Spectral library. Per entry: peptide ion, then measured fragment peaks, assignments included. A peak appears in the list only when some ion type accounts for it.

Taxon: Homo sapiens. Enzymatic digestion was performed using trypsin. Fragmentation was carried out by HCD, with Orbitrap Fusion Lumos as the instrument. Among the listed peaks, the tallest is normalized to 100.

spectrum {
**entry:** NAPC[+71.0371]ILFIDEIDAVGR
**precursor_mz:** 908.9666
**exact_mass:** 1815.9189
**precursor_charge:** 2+
#m/z|INTENSITY [%]|Annotation
158.09|12|a2
175.12|8|y1
232.14|10|y2
283.14|9|b3
385.19|35|int PC[+71.0371]I
402.25|21|y4
498.28|19|int PC[+71.0371]IL
630.36|9|y6
645.34|10|int PC[+71.0371]ILF
759.40|18|y7
816.43|31|y14++
874.43|52|y8
987.51|56|y9
1134.58|100|y10
1247.66|95|y11
1360.74|43|y12
1534.79|17|y13
1631.84|24|y14
}
Assignment confidence: fairly high, 90%

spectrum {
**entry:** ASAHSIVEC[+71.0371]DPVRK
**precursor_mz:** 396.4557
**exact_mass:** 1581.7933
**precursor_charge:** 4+
#m/z|INTENSITY [%]|Annotation
147.11|13|y1
159.08|7|b2
250.17|44|y4++
278.12|8|int SAH-H2O
296.14|13|int SAH
303.21|6|y2
353.23|7|int PVR
383.17|12|int SAHS
394.71|6|y6++
402.28|15|y3
451.90|7|y11+++
468.26|8|int DPVR
499.34|100|y4
614.36|19|y5
788.41|22|y6
917.45|16|y7
1016.52|8|y8
}
Assignment confidence: fairly high, 90%